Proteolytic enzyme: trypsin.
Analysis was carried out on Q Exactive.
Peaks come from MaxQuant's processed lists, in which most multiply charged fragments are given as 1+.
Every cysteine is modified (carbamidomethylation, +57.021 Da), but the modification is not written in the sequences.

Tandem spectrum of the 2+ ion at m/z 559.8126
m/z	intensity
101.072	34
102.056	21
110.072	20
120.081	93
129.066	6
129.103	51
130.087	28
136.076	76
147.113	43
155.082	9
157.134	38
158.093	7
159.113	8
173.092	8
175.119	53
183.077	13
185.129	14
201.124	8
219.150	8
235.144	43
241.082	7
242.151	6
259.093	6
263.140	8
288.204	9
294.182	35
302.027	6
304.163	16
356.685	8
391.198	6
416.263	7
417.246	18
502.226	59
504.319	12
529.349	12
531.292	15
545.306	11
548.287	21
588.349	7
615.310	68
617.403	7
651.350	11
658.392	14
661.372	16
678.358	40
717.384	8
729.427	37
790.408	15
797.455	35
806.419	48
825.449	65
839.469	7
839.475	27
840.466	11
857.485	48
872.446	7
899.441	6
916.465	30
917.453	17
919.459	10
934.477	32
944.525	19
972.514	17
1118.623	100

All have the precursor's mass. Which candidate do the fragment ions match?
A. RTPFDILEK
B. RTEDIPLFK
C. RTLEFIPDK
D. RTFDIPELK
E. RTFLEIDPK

It is B, RTEDIPLFK. b and y ion matches: 2 for A, 9 for B, 3 for C, 2 for D and 2 for E.

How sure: firm, 99%
Assignments:
E immonium: 102.056
F immonium: 120.081
y(1)-H2O: 129.103
y(1)-NH3: 130.087
y(1): 147.113
y(2): 294.182
b(6) 2+: 356.685
b(4): 502.226
y(4): 504.319
b(5): 615.310
y(5): 617.403
a(7): 797.455
b(7): 825.449
a(8): 944.525
b(8): 972.514
prec: 1118.623